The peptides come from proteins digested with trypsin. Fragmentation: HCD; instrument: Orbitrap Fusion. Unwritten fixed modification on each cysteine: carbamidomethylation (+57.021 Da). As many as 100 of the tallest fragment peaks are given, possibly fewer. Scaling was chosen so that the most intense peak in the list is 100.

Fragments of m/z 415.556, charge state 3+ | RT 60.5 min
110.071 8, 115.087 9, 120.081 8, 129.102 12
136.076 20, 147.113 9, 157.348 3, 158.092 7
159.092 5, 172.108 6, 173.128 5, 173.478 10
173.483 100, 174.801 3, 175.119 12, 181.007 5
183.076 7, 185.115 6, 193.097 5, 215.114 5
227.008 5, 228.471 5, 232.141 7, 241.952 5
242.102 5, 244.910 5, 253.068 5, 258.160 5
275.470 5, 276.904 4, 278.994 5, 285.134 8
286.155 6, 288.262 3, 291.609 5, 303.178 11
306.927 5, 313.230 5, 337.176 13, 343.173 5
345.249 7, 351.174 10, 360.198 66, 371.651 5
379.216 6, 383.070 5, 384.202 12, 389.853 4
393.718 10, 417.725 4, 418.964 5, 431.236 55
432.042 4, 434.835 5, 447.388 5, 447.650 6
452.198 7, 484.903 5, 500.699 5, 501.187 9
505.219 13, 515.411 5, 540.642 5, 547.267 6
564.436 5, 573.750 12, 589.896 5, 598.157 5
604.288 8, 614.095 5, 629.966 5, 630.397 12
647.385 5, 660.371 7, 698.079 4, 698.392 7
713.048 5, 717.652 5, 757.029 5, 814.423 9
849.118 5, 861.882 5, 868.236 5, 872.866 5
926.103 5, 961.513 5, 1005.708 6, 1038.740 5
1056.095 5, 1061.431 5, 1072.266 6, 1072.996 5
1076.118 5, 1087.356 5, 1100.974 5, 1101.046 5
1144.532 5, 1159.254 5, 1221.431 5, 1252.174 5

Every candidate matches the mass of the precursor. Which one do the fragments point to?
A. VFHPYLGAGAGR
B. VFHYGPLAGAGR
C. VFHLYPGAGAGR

Choice B (VFHYGPLAGAGR). b and y ions that find a matching peak: 7 for A, 11 for B and 7 for C.

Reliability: confident
Fragment assignments: y4 360.20 | y5 431.24 | imm Y 136.08 | internal-FHYG 505.22 | b3 384.20 | y1 175.12 | y3 303.18 | b6^2+ 351.17 | b7 814.42 | imm H 110.07 | imm F 120.08 | b5 604.29 | y1-NH3 158.09 | y8 698.39 | y2 232.14 | b4 547.27 | y2-NH3 215.11 | y4-NH3 343.17